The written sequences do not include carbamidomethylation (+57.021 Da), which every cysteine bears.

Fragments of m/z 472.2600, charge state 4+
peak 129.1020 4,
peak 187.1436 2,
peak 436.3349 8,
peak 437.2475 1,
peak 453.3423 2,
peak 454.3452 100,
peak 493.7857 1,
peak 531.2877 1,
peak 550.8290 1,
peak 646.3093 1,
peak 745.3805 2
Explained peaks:
mz,ion
531.2877,y_4+
646.3093,y_5+ +D
745.3805,y_6+ +V
437.2475,y_7++ +K
493.7857,y_8++ +L
Match: KQ[+0.9840]LADETLLKVDLENR 0.80; KQLADETLLKVDLENR picked at isotope +1 0.10
The extra dalton could be deamidation or an isotope peak.
From protein: Lamin-B1 (LMNB1, P20700)
Position in protein: 182-197
Protein's organism: Homo sapiens
Measured neutral mass: 1885.011 Da

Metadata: Sample source (organism): Homo sapiens. Recorded for this sample: clinical group: acute myeloid leukemia; method: Q Exactive LC-MS/MS. Proteins were subjected to digestion with trypsin. Fragmentation: HCD.